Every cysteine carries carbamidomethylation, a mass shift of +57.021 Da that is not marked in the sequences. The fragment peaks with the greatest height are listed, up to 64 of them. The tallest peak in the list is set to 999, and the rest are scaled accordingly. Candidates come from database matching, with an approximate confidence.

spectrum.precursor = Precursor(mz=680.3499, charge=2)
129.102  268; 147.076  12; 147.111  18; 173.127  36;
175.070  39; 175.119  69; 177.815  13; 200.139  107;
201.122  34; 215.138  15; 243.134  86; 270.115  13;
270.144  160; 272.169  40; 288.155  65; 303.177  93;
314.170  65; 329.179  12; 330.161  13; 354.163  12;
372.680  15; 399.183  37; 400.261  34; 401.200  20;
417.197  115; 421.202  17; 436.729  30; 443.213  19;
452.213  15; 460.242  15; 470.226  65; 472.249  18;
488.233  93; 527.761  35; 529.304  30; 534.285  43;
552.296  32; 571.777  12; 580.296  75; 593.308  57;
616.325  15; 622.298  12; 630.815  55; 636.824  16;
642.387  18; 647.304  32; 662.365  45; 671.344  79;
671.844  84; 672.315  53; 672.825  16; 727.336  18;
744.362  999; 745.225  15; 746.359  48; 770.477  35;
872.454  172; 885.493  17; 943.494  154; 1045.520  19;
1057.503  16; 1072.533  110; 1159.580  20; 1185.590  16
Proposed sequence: SSLEAKPSQEQR
Certainty: near certain, 99%
Theoretical neutral mass: 1358.6790 Da
Error: +4.6 ppm
Backbone bonds with an ion: 9 of 11
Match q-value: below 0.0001
Protein match: Transient receptor ion channel domain-containing protein (100121718, A0A7M7IXE4)
Location: 1007-1018
Organism: Nasonia vitripennis
Precursor neutral mass: 1358.685 Da
Residues whose order the peaks leave open: S8-E10
Fragment assignments:
y6+	744.362
y7+	872.454
b3-H2O+	270.144
y8+	943.494
b4+	417.197
y9+	1072.533
int(AK)	200.139
b5+	488.233
y2+	303.177
int(LE)	243.134
parent-H2O++ 13C	671.844
parent-H2O++	671.344
y1+	175.119
int(LEA)	314.170
b5-H2O+	470.226
b3+	288.155
y10++	593.308
b2+	175.070
b4-H2O+	399.183
int(SL-CO)	173.127
y9-H2O++	527.761
int(SL)	201.122
y5+	647.304
y7++	436.729
int(SLEA)	401.200
y6-NH3+	727.336
y8++	472.249
b11+	1185.590
y11++	636.824
b10+	1057.503
y6++	372.680
int(LE-CO)	215.138
b6+	616.325
int(EAK)	329.179
a2+	147.076

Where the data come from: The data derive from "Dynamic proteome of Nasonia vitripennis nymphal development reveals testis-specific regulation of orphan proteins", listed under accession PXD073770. The material is from Nasonia vitripennis. enzyme=trypsin. For these measurements the instrument was Q Exactive HF.